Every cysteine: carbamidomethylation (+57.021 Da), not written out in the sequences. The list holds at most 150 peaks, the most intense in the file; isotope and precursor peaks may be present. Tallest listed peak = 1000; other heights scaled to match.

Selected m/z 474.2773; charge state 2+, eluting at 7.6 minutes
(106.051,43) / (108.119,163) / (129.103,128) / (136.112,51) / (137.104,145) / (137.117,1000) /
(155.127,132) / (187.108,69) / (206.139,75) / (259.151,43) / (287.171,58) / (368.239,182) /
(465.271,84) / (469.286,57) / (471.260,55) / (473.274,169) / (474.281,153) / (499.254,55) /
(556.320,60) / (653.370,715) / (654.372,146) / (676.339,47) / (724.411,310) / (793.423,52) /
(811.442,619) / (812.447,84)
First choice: K[Label:13C(6)15N(2)]SAPSTGGVK[Label:13C(6)15N(2)]
Certainty: 0.99
Mods: a heavy SILAC label on K1 and a heavy SILAC label on K10 | Theoretical neutral mass: 946.5418 Da | Error: -1.9 ppm | Backbone bonds with an ion: 7 of 9 | Source protein: Histone H3.3 (H3-3A, P84243)
Assignments: 137.117 y1-H2O; 653.370 y7; 811.442 y9; 724.411 y8; 368.239 y4; 474.281 precursor++; 654.372 y7 13C; 155.127 y1; 465.271 precursor-H2O++; 812.447 y9 13C; 206.139 b2-H2O; 556.320 y6; 469.286 y5; 499.254 internal PSTGGV; 793.423 b9

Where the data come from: The sample derives from Homo sapiens. Sample details: strain: HEK293T; material: nuclear extract pull-down; extract: mononucleosome pull-down, in-gel digest; bait: H2AK119ub1 mononucleosome and unmodified H2A mononucleosome mixed. The protease here was trypsin. Instrument: Q Exactive, HCD.